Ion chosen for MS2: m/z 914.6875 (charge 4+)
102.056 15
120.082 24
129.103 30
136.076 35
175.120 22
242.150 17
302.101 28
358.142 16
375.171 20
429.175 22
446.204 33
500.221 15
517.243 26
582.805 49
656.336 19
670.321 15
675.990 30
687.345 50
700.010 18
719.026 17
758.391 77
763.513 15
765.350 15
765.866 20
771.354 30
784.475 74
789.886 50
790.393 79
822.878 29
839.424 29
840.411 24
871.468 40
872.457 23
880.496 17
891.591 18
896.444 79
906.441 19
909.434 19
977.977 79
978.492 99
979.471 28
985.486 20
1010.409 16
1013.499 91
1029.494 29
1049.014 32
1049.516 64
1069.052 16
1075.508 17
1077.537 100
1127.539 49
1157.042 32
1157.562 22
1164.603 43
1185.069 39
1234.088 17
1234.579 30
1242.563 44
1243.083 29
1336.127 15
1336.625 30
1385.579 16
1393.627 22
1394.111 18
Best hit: NPYAAGLAIDGEDGGTGAAYNVSMNHMGHPIATNLR
Estimated confidence: 90%
Molecular formula: C155H239N47O52S2; Error: +7.3 ppm; Share of listed intensity explained: 59%; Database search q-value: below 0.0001; Source protein: glutamate synthase (NADPH) (C3Y92_19825, A0A4P6HRP5); Position in protein: 363-398; Observed mass: 3654.721 Da; Order taken from the database: N1-Y3, G6-L7, D10-E12, G14-T16, S23-H29, P30-L35
Fragment assignments:
102.056 15 imm(E)
120.082 24 unknown
129.103 30 unknown
136.076 35 imm(Y)
175.120 22 y(1)
242.150 17 internal AGL
302.101 28 internal DGE
358.142 16 b(3)-NH3
375.171 20 b(3)
429.175 22 b(4)-NH3
446.204 33 b(4)
500.221 15 b(5)-NH3
517.243 26 b(5)
582.805 49 unknown
656.336 19 unknown
670.321 15 b(7)-NH3
675.990 30 y(18)^3
687.345 50 b(7)
700.010 18 unknown
719.026 17 unknown
758.391 77 b(8)
763.513 15 unknown
765.350 15 unknown
765.866 20 unknown
771.354 30 unknown
784.475 74 y(7)
789.886 50 y(14)^2
790.393 79 y(23)^3
822.878 29 unknown
839.424 29 y(15)^2
840.411 24 unknown
871.468 40 b(9)
872.457 23 unknown
880.496 17 unknown
891.591 18 unknown
896.444 79 y(16)^2
906.441 19 unknown
909.434 19 unknown
977.977 79 y(17)^2
978.492 99 unknown
979.471 28 unknown
985.486 20 unknown
1010.409 16 unknown
1013.499 91 y(18)^2
1029.494 29 unknown
1049.014 32 y(19)^2
1049.516 64 y(19)^2 isotope
1069.052 16 unknown
1075.508 17 unknown
1077.537 100 y(20)^2
1127.539 49 unknown
1157.042 32 unknown
1157.562 22 unknown
1164.603 43 unknown
1185.069 39 y(23)^2
1234.088 17 y(24)-NH3^2
1234.579 30 y(24)-NH3^2 isotope
1242.563 44 y(24)^2
1243.083 29 unknown
1336.127 15 unknown
1336.625 30 unknown
1385.579 16 unknown
1393.627 22 unknown
1394.111 18 unknown

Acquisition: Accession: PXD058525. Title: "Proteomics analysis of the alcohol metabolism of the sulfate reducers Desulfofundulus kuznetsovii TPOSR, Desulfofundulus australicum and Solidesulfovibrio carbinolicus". Sample details: material: cells; genotype: wild type; treatment: electron donor: ethanol; dose: 20 mM; medium: sulfate basal medium with cobalt and vitamin B12; time: mid-exponential phase. The proteins were cleaved with trypsin. Instrument = Orbitrap Exploris 480; fragmentation = HCD.